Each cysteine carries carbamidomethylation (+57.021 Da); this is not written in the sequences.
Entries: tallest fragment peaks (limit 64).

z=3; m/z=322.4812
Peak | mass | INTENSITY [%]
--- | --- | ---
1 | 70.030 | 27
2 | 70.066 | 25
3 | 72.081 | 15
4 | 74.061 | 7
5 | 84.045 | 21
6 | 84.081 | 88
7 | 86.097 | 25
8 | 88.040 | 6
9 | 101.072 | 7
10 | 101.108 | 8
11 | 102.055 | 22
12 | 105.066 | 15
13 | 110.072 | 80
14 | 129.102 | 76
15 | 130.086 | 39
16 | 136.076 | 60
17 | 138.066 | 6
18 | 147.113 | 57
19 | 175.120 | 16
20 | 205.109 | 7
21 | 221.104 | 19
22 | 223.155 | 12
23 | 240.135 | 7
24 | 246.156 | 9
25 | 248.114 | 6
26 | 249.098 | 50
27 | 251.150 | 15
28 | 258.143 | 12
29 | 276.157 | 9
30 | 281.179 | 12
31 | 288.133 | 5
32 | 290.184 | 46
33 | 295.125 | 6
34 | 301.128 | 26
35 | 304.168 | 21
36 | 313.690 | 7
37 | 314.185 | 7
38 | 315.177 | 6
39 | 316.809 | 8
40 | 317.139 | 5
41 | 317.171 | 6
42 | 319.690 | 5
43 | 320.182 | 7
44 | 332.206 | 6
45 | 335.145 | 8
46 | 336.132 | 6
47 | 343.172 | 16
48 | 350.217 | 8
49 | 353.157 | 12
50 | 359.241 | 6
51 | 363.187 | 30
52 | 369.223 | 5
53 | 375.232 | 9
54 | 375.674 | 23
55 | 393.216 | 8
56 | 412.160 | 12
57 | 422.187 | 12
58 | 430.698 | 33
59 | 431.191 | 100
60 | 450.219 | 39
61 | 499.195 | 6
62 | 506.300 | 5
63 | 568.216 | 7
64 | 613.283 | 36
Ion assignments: 74.061 [y1++] | 84.045 [imm E-H2O] | 84.081 [imm K-NH3] | 101.072 [imm Q] | 101.108 [imm K] | 102.055 [imm E] | 110.072 [imm H] | 129.102 [y1-H2O] | 130.086 [y1-NH3] | 136.076 [imm Y] | 147.113 [y1] | 258.143 [y2-H2O] | 276.157 [y2] | 301.128 [HY internal] | 316.809 [parent-NH3+++] | 335.145 [b3-H2O] | 336.132 [b3-NH3] | 353.157 [b3] | 363.187 [y3] | 375.674 [y6++] | 430.698 [y7-H2O++] | 431.191 [y7-NH3++] | 450.219 [y4] | 499.195 [b4-NH3] | 613.283 [y5]
Ranking:
1. SQHYSSEK (prob. 0.99)
Modified residues: none; Chemical formula: C40H60N12O16; Precursor error: -3.4 ppm; Matched intensity: 63%; Bond coverage: 6 of 7

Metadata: The biological material was derived from Homo sapiens. Conditions of this sample: material: glioblastoma cell line cells. The fragmentation method was HCD.